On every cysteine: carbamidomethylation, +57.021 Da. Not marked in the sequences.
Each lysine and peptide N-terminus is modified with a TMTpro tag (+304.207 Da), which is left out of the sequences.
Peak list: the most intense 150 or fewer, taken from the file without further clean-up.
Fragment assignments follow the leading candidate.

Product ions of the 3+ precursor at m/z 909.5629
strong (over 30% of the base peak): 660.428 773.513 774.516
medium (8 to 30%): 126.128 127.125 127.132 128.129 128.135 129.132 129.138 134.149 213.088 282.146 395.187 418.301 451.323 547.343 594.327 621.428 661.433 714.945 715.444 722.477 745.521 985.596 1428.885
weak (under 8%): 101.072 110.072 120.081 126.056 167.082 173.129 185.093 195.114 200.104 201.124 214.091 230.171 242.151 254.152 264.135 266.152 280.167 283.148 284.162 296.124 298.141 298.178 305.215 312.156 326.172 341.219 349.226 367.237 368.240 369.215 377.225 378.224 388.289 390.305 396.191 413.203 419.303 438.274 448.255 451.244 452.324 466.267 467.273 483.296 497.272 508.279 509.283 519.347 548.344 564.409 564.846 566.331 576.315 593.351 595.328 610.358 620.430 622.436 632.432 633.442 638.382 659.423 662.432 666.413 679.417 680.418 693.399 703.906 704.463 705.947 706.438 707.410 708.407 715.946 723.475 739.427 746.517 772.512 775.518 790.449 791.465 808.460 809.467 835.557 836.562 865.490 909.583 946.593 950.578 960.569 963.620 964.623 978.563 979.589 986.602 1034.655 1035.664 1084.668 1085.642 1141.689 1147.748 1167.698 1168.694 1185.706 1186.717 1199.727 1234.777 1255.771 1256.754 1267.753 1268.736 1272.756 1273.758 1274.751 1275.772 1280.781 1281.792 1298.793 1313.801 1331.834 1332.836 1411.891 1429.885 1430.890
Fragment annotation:
m/z 101.07: Q immonium
m/z 126.13: reporter ion
m/z 127.13: reporter ion
m/z 127.13: reporter ion
m/z 128.13: reporter ion
m/z 128.14: reporter ion
m/z 129.13: reporter ion
m/z 129.14: reporter ion
m/z 134.15: reporter ion
m/z 167.08: internal-PS-H2O
m/z 173.13: internal-VT-CO
m/z 185.09: internal-PS
m/z 195.11: internal-PP
m/z 200.10: internal-AQ
m/z 201.12: internal-VT
m/z 213.09: internal-PD
m/z 214.09: internal-PD iso1
m/z 242.15: internal-QL
m/z 264.14: internal-PPS-H2O
m/z 280.17: internal-PSI-H2O
m/z 282.15: internal-PPS
m/z 283.15: internal-PPS iso1
m/z 298.18: internal-PSI
m/z 305.22: tag ion
m/z 312.16: internal-PDV
m/z 326.17: internal-IPD
m/z 369.22: internal-PSIA
m/z 390.31: a1
m/z 413.20: internal-PDVT
m/z 418.30: b1
m/z 419.30: b1 iso1
m/z 451.32: y1
m/z 452.32: y1 iso1
m/z 466.27: internal-PPSIA
m/z 467.27: internal-PPSIA iso1
m/z 497.27: internal-PSIAQ
m/z 519.35: a2
m/z 547.34: b2
m/z 548.34: b2 iso1
m/z 564.41: y2
m/z 594.33: internal-PPSIAQ
m/z 595.33: internal-PPSIAQ iso1
m/z 610.36: internal-PSIAQL
m/z 621.43: y3
m/z 622.44: y3 iso1
m/z 632.43: a3
m/z 660.43: b3
m/z 661.43: b3 iso1
m/z 662.43: b3 iso2
m/z 666.41: y10 2+
m/z 704.46: y4-H2O
m/z 705.95: y11-H2O 2+
m/z 706.44: y11-NH3 2+
m/z 714.95: y11 2+
m/z 715.44: y11 2+ iso1
m/z 715.95: y11 2+ iso2
m/z 722.48: y4
m/z 723.48: y4 iso1
m/z 745.52: a4
m/z 773.51: b4
m/z 774.52: b4 iso1
m/z 775.52: b4 iso2
m/z 835.56: y5
m/z 836.56: y5 iso1
m/z 946.59: y6-NH3
m/z 963.62: y6
m/z 964.62: y6 iso1
m/z 985.60: b6
m/z 986.60: b6 iso1
m/z 1034.66: y7
m/z 1035.66: y7 iso1
m/z 1084.67: b7
m/z 1147.75: y8
m/z 1167.70: b8-H2O
m/z 1168.69: b8-H2O iso1
m/z 1185.71: b8
m/z 1186.72: b8 iso1
m/z 1234.78: y9
m/z 1280.78: b9-H2O
m/z 1281.79: b9-H2O iso1
m/z 1298.79: b9
m/z 1331.83: y10
m/z 1332.84: y10 iso1
m/z 1428.89: y11
m/z 1429.89: y11 iso1
m/z 1430.89: y11 iso2
Candidates, best first: {"LELIPDVTIPPSIAQLTGLK": 0.99}
Monoisotopic mass: 2725.6490 Da
Precursor error: +6.5 ppm
Matched intensity: 84%
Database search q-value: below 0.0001
Taxon: Mus musculus
Precursor neutral mass: 2725.667 Da
Order taken from the database: P5-D6

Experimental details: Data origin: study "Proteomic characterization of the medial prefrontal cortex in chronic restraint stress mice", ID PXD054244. The sample was obtained from Mus musculus. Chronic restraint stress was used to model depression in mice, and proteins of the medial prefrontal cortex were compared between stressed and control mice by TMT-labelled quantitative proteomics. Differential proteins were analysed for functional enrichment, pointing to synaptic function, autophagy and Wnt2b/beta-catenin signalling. Sample conditions: material: medial prefrontal cortex. Digestion of the proteins employed trypsin. The instrument was Orbitrap Fusion Lumos.